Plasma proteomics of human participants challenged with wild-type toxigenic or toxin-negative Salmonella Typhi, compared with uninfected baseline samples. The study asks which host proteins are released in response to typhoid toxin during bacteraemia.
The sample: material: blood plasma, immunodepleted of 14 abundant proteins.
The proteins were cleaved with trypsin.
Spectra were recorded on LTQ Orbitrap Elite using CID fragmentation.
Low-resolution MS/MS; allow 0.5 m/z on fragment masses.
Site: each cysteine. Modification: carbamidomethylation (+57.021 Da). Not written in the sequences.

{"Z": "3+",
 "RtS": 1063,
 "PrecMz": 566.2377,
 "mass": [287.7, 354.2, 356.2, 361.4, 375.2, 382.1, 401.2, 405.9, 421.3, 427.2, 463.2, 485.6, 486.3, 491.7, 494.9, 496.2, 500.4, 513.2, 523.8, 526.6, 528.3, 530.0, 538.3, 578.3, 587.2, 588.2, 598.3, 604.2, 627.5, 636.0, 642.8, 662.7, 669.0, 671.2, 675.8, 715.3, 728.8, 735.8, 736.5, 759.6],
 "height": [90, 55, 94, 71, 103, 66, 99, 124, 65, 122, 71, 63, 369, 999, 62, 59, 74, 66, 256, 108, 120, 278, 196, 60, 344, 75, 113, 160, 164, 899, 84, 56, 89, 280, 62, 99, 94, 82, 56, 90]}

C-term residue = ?
R, arginine.

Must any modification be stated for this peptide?
Yes, cyclisation to pyroglutamate on the N-terminus.

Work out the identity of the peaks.
- y3, 375.2
- y8²⁺, 405.9
- y10²⁺, 491.7
- y12²⁺, 636.0
- y13²⁺, 671.2
- y14²⁺, 728.8
- y14³⁺, 486.3
- b3, 356.2
- b4, 427.2
- b5, 587.2
- b6, 715.3
- b5+i, 588.2

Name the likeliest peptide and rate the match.
[-17.0265]-QEDACQGDSGGPHVTR, 99%

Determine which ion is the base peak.
Identity of m/z 491.7: y10²⁺ - the last 10 residues (GDSGGPHVTR), charge 2+.

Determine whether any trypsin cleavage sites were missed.
No site was missed.

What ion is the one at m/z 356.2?
That's b3 at m/z 356.2, in other words the first 3 residues (QED), charge 1+.

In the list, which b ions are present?
b3, b4, b5 and b6.